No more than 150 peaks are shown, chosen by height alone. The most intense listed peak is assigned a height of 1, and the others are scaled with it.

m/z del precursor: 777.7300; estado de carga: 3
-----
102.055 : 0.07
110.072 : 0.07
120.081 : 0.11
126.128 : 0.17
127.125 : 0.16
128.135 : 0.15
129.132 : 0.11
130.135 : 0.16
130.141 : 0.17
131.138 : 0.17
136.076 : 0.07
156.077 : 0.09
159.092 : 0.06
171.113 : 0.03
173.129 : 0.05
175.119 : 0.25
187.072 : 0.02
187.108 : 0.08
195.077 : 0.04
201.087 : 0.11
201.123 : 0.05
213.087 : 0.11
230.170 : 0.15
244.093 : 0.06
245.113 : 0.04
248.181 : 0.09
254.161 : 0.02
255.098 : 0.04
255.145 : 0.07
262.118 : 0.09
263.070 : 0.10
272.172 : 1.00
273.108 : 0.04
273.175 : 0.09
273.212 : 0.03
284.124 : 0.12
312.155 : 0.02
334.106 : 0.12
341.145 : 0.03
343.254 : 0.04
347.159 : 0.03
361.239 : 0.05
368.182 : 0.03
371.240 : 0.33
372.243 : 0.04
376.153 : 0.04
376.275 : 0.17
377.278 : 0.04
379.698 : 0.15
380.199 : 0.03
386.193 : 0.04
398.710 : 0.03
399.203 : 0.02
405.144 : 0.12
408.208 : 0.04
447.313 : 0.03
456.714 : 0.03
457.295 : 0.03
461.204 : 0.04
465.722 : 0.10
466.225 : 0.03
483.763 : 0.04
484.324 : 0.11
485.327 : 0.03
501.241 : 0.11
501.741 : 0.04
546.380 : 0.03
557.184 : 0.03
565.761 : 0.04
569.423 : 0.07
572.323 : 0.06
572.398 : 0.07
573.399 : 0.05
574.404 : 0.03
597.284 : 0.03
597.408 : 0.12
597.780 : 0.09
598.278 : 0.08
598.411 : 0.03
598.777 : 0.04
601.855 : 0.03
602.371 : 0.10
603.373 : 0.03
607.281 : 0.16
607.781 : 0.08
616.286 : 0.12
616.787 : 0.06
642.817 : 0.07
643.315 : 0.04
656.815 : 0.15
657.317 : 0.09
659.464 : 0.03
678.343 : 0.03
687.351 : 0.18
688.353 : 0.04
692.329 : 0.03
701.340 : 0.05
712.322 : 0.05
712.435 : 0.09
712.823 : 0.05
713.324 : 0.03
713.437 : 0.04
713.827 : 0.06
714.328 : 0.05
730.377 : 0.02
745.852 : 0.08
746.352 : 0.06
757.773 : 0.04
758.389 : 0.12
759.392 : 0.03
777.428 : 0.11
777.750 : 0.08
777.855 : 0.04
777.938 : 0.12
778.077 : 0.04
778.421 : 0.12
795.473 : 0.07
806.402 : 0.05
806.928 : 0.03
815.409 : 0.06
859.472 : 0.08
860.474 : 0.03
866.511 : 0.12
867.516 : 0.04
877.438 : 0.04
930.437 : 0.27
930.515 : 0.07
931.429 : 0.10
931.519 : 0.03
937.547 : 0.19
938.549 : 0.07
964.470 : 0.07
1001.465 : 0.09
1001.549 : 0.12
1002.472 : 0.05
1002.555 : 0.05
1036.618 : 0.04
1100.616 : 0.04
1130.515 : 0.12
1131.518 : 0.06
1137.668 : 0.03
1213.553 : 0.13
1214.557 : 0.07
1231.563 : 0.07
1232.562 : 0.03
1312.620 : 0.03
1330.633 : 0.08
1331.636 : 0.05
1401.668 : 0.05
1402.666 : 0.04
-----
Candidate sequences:
1. [TMT6plex]-LNDDAGDAETVAAM[Oxidation]DLLVPR, probability 0.99
Modified residues: a TMT 6/10/11-plex tag on the N-terminus and oxidation on M14
Molecular formula: C95[13C]4H164N25[15N]O36S
Calculated monoisotopic mass: 2330.1627 Da
Precursor error: +2.4 ppm
Intensity explained: 58%
Bonds covered: 19 of 19
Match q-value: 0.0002
Protein match: Asparagine--tRNA ligase (asnS, A0A6P1ZBL7)
Position in protein: 363-382
Species: Oceanidesulfovibrio marinus
What each peak is: y1 (175.119); y2 (272.172); y3 (371.240); y4 (484.324); y5 (597.408); y6 (712.435); y7 (859.472); y8 (930.515); y9 (1001.549); y10 (1100.616); b1 (343.254); b2 (457.295); b3 (572.323); b4 (687.351); b5 (758.389); b6 (815.409); b7 (930.437); b8 (1001.465); b9 (1130.515); b10 (1231.563); b11 (1330.633); b12 (1401.668); y2-H2O (254.161); y2-NH3 (255.145); y7-CH4SO (795.473); y8-CH4SO (866.511); y9-CH4SO (937.547); y10-CH4SO (1036.618); y11-CH4SO (1137.668); b10-H2O (1213.553); b11-H2O (1312.620); int VA (171.113); int TV-CO (173.129); int DA (187.072); int AE (201.087); int TV (201.123); int DAG (244.093); int M[Oxidation]D (263.070); int AM[Oxidation]D (334.106); int M[Oxidation]DL (376.153); int AAM[Oxidation]D (405.144); immonium E (102.055); tag ion (230.170); tag reporter (126.128); tag reporter (127.125); tag reporter (128.135); tag reporter (129.132); tag reporter (130.135); tag reporter (130.141); tag reporter (131.138); y2 13C (273.175); y3 13C (372.243); y4 13C (485.327); y5 13C (598.411); b4 13C (688.353); y6 13C (713.437); b5 13C (759.392); y7 13C (860.474); y8-CH4SO 13C (867.516); y8 13C (931.519); y9-CH4SO 13C (938.549); b8 13C (1002.472); y9 13C (1002.555); b9 13C (1131.518); b10-H2O 13C (1214.557); b10 13C (1232.562); b11 13C (1331.636); b12 13C (1402.666)

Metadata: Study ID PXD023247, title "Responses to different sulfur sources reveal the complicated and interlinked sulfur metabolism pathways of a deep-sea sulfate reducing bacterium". The sample analysed here came from Oceanidesulfovibrio marinus. Sample details: run type: fraction series; strain: CS1; material: cells. For digestion, trypsin was used. The instrument was Q Exactive Plus, and the fragmentation method was HCD.